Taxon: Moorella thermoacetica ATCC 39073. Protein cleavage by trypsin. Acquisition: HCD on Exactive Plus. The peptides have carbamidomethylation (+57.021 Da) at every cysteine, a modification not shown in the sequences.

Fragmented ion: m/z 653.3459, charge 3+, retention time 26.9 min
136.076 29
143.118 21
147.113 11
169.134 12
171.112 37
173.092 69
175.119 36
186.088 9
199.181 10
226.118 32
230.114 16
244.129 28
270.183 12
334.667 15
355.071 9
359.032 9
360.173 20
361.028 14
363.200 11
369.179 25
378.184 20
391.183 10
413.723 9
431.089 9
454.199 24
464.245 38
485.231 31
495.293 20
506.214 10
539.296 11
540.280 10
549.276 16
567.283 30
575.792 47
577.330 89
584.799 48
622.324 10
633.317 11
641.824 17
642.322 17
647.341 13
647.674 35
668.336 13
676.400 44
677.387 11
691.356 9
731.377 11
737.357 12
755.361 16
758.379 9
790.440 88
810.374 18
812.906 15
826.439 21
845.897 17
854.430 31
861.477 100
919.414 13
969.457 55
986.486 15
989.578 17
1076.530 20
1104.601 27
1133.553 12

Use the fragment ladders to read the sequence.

The uncharged mass of the precursor at m/z 653.3459 (3+) is 1957.016 Da.

y series | from C-terminus | start H2O + H+ (19.018):
y1 175.119: +156.101 = R
y3 363.200: +188.081 = possibly G + M, or S + T (order not shown)
y4 464.245: +101.045 = T
y5 577.330: +113.085 = L/I
y6 676.400: +99.070 = V
y7 790.440: +114.040 = N
y8 861.477: +71.037 = A
y9 989.578: +128.101 = K
y10 1104.601: +115.023 = D
What is left from the last y ion to MH+: 853.42 = a gap of unknown composition

b ladder, read from the N-terminal end, beginning with a proton (1.007):
b? 454.199: +453.192 = a gap of unknown composition
b? 567.283: +113.084 = L/I
b? 668.336: +101.053 = T
b? 755.361: +87.025 = S
b? 854.430: +99.069 = V
b? 969.457: +115.027 = D

That gives [453.192]LTSVDKANVLT[188.081]R; these steps do not settle the rest. L = Leu or Ile.

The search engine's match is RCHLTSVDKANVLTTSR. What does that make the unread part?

453.192 = RC(+57.02)H (calculated 453.191)
188.081 = TS (calculated 188.080)
Peptide mass: 1957.016 Da (calculated).

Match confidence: confident, 99%
Fragment assignments: 175.119 is y1 | 186.088 is int AN | 244.129 is int DK | 334.667 is b5^2 | 363.200 is y3 | 369.179 is b6-H2O^2 | 378.184 is b6^2 | 454.199 is b3 | 464.245 is y4 | 485.231 is b8^2 | 495.293 is y9^2 | 540.280 is b9-H2O^2 | 549.276 is b9^2 | 567.283 is b4 | 575.792 is b10-H2O^2 | 577.330 is y5 | 584.799 is b10^2 | 641.824 is b11^2 | 642.322 is b11^2+i | 647.341 is parent-H2O^3 | 647.674 is parent-NH3^3 | 668.336 is b5 | 676.400 is y6 | 691.356 is b12^2 | 737.357 is b6-H2O | 755.361 is b6 | 790.440 is y7 | 826.439 is a7 | 854.430 is b7 | 861.477 is y8 | 969.457 is b8 | 989.578 is y9 | 1104.601 is y10